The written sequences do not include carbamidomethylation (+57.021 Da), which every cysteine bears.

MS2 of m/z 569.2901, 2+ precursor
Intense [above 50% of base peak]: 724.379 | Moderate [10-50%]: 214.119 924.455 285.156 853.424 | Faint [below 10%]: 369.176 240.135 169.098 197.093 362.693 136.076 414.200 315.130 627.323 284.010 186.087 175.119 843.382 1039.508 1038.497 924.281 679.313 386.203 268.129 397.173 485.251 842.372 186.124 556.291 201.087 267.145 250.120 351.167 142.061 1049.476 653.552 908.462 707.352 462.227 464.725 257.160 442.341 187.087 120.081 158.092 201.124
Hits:
1. VNAEPAAFYR: 99%
Molecular formula: C52H76N14O15
Mass error: +3.7 ppm
Backbone bonds with an ion: 8 of 9
Source protein: Lysosomal cobalamin transporter ABCD4 (ABCD4, O14678)
Location: 231-240
Taxon: Homo sapiens
Residues whose order the peaks leave open: F8-Y9
Peak labels:
| m/z | ion |
|---|---|
| 120.081 | immonium F |
| 136.076 | immonium Y |
| 158.092 | y1-NH3 |
| 169.098 | int(PA) |
| 175.119 | y1 |
| 186.087 | int(NA) |
| 186.124 | a2 |
| 197.093 | b2-NH3 |
| 201.087 | int(AE) |
| 214.119 | b2 |
| 240.135 | int(PAA) |
| 257.160 | a3 |
| 267.145 | b3-H2O |
| 268.129 | b3-NH3 |
| 285.156 | b3 |
| 315.130 | int(NAE) |
| 362.693 | y6++ |
| 369.176 | int(AEPA) |
| 386.203 | a4 |
| 397.173 | b4-NH3 |
| 414.200 | b4 |
| 485.251 | y3 |
| 556.291 | y4 |
| 627.323 | y5 |
| 707.352 | y6-NH3 |
| 724.379 | y6 |
| 853.424 | y7 |
| 924.455 | y8 |
| 1038.497 | y9 |
| 1039.508 | y9 iso1 |

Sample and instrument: Sample species: Homo sapiens. Proteolysis: trypsin. Fragmentation was done with HCD.